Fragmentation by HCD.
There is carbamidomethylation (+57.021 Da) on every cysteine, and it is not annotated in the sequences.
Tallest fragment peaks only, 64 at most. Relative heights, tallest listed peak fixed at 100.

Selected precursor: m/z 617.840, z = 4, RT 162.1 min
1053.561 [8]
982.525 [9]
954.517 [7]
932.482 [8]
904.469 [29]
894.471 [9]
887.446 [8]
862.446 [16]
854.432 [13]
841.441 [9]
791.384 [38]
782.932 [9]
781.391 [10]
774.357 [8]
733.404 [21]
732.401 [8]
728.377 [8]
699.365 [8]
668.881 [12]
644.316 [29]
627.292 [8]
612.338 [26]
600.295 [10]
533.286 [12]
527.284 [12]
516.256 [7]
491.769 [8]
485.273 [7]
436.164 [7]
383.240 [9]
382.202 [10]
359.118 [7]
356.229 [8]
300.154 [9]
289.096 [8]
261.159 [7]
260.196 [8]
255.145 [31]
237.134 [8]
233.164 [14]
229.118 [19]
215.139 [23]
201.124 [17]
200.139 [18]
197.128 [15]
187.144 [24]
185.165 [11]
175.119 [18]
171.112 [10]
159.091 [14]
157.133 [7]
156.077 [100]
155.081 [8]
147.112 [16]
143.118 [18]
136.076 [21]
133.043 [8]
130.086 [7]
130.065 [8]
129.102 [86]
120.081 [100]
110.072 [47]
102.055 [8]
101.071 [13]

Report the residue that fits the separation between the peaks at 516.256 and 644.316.
Gap of 128.060 observed, consistent with residue mass 128.059 for glutamine (Q).

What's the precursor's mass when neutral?
2467.331 Da, found by subtracting 1.00728 from the m/z and multiplying the difference by 4.

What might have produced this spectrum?
KNICQFLVEIGLAKDDQLKVH (99%)

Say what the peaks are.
{"immonium Q": 101.071, "immonium E": 102.055, "immonium H": 110.072, "immonium F": 120.081, "immonium C(cam)": 133.043, "internal IG-CO": 143.118, "y1": 156.077, "internal IG": 171.112, "internal AK": 200.139, "internal VE-CO": 201.124, "internal VE": 229.118, "internal FL-CO": 233.164, "y2-H2O": 237.134, "y2": 255.145, "internal FL": 261.159, "internal CQ": 289.096, "internal EIG": 300.154, "b3": 356.229, "internal DDQ": 359.118, "y3": 383.240, "internal CQF": 436.164, "internal DQLK": 485.273, "y8++": 491.769, "b4": 516.256, "y9++": 527.284, "y11++": 612.338, "b5-NH3": 627.292, "b5": 644.316, "y12++": 668.881, "y13++": 733.404, "b6-NH3": 774.357, "y14++": 782.932, "b6": 791.384, "y7": 854.432, "b7-NH3": 887.446, "b7": 904.469, "y8": 982.525, "y9": 1053.561}